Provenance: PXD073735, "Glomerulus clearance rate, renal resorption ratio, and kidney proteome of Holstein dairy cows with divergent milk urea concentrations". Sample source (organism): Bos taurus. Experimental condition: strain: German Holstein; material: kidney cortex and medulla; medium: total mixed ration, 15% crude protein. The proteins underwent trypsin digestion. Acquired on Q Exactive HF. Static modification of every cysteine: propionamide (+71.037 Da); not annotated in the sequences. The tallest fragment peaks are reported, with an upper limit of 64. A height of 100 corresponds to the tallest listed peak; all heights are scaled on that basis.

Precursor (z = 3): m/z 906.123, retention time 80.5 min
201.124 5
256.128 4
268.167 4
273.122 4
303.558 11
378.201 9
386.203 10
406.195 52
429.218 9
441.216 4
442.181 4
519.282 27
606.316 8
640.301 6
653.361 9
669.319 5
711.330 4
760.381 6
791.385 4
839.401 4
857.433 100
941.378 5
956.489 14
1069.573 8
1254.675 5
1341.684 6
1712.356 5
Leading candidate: [Formyl]-TIYISGQLGMDPASGQLVPGGVAEEAK
Confidence: 40%
Could also be: none in contention
Explained peaks: 201.124 = y2-NH3 | 256.128 = internal-PAS | 378.201 = a3 | 386.203 = internal-ISGQ | 406.195 = b3 | 429.218 = y9²⁺ | 519.282 = b4 | 606.316 = b5 | 760.381 = y8 | 791.385 = b7 | 857.433 = y9 | 956.489 = y10 | 1069.573 = y11 | 1254.675 = y13 | 1341.684 = y14